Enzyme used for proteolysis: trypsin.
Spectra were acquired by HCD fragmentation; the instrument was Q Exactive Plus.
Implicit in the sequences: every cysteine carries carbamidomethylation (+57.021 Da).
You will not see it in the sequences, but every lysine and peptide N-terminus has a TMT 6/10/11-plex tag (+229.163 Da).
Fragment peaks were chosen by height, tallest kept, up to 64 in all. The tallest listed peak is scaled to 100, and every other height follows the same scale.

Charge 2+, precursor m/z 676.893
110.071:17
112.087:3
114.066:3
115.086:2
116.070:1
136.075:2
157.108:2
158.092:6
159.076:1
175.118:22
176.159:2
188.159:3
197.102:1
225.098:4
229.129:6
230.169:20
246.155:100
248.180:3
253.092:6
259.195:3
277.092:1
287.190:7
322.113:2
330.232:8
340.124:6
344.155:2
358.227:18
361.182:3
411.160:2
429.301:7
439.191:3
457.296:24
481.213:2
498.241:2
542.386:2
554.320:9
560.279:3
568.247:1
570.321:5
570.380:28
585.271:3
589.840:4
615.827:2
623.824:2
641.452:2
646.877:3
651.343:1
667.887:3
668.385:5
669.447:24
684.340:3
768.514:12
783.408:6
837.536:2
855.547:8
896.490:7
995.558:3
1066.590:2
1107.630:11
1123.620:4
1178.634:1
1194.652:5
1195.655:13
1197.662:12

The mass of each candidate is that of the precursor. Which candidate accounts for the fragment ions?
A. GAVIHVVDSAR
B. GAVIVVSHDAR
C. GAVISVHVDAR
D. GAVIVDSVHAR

Choice B, GAVIVVSHDAR.

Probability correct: 0.99
Ions assigned: 175.118 = y1 +R, 246.155 = y2 +A, 361.182 = y3 +D, 498.241 = y4 +H, 585.271 = y5 +S, 684.340 = y6 +V, 783.408 = y7 +V, 896.490 = y8 +I, 995.558 = y9 +V, 1066.590 = y10 +A, 287.190 = b1 +G, 358.227 = b2 +A, 457.296 = b3 +V, 570.380 = b4 +I, 669.447 = b5 +V, 768.514 = b6 +V, 855.547 = b7 +S, 1107.630 = b9 +HD, 554.320 = b9++, 589.840 = b10++ +A, 157.108 = y1-H2O, 158.092 = y1-NH3, 229.129 = y2-NH3, 344.155 = y3-NH3, 481.213 = y4-NH3, 568.247 = y5-NH3, 837.536 = b7-H2O, 259.195 = a1, 330.232 = a2, 429.301 = a3, 542.386 = a4, 641.452 = a5, 667.887 = parent-H2O++, 668.385 = parent-NH3++, 197.102 = SH-CO internal, 225.098 = SH internal, 253.092 = HD internal, 322.113 = SHD-H2O internal, 340.124 = SHD internal, 411.160 = SHDA internal, 439.191 = VSHD internal, 110.071 = imm. H, 112.087 = imm. R-NH3, 230.169 = intact tag